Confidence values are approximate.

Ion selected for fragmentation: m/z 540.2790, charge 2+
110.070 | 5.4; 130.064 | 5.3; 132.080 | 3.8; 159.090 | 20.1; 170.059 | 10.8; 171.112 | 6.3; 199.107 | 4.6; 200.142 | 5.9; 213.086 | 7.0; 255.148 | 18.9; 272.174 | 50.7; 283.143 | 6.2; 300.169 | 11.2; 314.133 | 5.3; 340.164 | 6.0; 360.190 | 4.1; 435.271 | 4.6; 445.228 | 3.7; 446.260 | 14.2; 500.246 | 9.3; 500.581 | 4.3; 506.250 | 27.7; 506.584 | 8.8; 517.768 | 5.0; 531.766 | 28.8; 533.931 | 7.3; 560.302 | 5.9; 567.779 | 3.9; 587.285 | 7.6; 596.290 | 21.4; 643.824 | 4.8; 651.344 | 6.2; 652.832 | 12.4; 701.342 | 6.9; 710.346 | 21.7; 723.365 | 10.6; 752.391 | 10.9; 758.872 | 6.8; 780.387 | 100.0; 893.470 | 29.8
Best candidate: WLGYNPTTK
Estimated confidence: 99%
Close rivals: none close
Modifications: none; Elemental formula: C51H74N12O14; Calculated mass: 1078.5447 Da; Precursor mass error: -1.2 ppm; Intensity explained: 53%; Bonds covered: 5 of 8; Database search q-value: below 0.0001; Precursor neutral mass: 1078.543 Da
Annotated peaks:
110.070 | 5.4 "?"; 130.064 | 5.3 "?"; 132.080 | 3.8 "?"; 159.090 | 20.1 "imm. W"; 170.059 | 10.8 "?"; 171.112 | 6.3 "int. LG"; 199.107 | 4.6 "int. PT"; 200.142 | 5.9 "?"; 213.086 | 7.0 "?"; 255.148 | 18.9 "?"; 272.174 | 50.7 "a2"; 283.143 | 6.2 "?"; 300.169 | 11.2 "b2"; 314.133 | 5.3 "?"; 340.164 | 6.0 "?"; 360.190 | 4.1 "?"; 435.271 | 4.6 "?"; 445.228 | 3.7 "?"; 446.260 | 14.2 "y4"; 500.246 | 9.3 "?"; 500.581 | 4.3 "?"; 506.250 | 27.7 "?"; 506.584 | 8.8 "?"; 517.768 | 5.0 "?"; 531.766 | 28.8 "parent-NH3^2"; 533.931 | 7.3 "?"; 560.302 | 5.9 "y5"; 567.779 | 3.9 "?"; 587.285 | 7.6 "?"; 596.290 | 21.4 "?"; 643.824 | 4.8 "?"; 651.344 | 6.2 "?"; 652.832 | 12.4 "?"; 701.342 | 6.9 "?"; 710.346 | 21.7 "?"; 723.365 | 10.6 "y6"; 752.391 | 10.9 "?"; 758.872 | 6.8 "?"; 780.387 | 100.0 "y7"; 893.470 | 29.8 "y8"

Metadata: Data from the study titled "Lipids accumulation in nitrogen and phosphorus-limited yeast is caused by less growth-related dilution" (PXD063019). Organisms in this study: Yarrowia lipolytica and Rhodotorula toruloides. Sample conditions: strain: IFO0880; material: cells; method: label-free data-dependent acquisition, Orbitrap Fusion Lumos. The enzyme used for digestion was trypsin. Fragmentation technique: HCD.